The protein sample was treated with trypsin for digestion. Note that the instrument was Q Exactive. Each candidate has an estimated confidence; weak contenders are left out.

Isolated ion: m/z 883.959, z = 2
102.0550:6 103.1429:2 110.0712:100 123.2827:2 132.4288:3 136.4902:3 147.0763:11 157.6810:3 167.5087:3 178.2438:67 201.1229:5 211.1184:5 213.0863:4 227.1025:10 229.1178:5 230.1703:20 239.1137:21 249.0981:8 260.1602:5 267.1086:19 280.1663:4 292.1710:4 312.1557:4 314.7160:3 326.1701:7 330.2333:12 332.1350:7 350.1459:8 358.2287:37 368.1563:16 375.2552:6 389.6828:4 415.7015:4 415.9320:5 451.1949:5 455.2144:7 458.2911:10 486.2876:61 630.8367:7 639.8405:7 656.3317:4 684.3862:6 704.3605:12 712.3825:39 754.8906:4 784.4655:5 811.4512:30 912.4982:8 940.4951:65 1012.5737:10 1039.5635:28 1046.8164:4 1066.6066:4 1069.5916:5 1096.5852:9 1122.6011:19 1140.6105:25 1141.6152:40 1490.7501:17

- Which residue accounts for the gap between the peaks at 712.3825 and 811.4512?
  A residue mass of 99.0684, that of valine (V), matches the observed gap of 99.0687.

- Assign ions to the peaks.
  147.0763 is y1 +Q | 260.1602 is y2 +L | 358.2287 is b1 +[TMT6plex]-Q | 486.2876 is b2 +Q | 712.3825 is b4 +PE | 811.4512 is b5 +V | 940.4951 is b6 +E | 1039.5635 is b7 +V | 1140.6105 is b8 +T | 1122.6011 is b8-H2O | 330.2333 is a1 | 458.2911 is a2 | 684.3862 is a4 | 912.4982 is a6 | 201.1229 is internal-VT | 211.1184 is internal-TH-CO | 227.1025 is internal-PE | 229.1178 is internal-EV | 239.1137 is internal-TH | 249.0981 is internal-HE-H2O | 267.1086 is internal-HE | 326.1701 is internal-PEV | 350.1459 is internal-THE-H2O | 368.1563 is internal-THE | 455.2144 is internal-PEVE | 102.0550 is imm(E) | 110.0712 is imm(H) | 230.1703 is cleaved tag

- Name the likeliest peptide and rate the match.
  [TMT6plex]-QQPEVEVTHETLQ
P(correct): 99%

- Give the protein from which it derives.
  Periplakin (PPL, O60437), residues 869 to 881.

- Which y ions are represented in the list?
  y1 and y2.